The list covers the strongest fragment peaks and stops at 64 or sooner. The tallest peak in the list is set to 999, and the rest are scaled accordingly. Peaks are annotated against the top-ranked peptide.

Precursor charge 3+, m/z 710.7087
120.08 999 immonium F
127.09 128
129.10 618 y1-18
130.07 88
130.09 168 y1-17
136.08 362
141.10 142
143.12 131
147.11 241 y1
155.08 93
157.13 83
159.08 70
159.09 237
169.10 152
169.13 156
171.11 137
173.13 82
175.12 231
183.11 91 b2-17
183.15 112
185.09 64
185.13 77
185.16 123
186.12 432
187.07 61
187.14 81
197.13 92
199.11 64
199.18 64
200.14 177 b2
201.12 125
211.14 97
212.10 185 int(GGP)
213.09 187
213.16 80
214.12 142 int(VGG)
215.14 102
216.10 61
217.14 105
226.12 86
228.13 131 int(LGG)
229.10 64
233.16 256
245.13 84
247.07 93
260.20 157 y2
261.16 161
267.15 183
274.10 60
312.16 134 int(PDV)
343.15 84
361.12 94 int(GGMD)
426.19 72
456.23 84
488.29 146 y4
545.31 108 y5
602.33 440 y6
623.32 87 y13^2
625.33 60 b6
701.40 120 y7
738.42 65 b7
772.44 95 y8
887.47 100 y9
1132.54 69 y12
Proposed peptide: AKNPDVIFLGGMDAVGGPMLK (almost certain)
Modified residues: none
Calculated mass: 2129.1013 Da
Bonds covered: 13 of 20
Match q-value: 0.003
Source protein: Leucine-, isoleucine-, valine-, threonine-, and alanine-binding protein (ACCUM_0680, A0A5S4ETG5)
Protein positions: 243-263
Measured neutral mass: 2129.104 Da

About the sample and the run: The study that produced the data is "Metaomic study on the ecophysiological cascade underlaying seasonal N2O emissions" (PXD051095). Conditions of this sample: organism: wastewater treatment plant microbial community; extract: total protein, tryptic peptides. Cleavage enzyme: trypsin. Acquisition: HCD on Q Exactive Plus.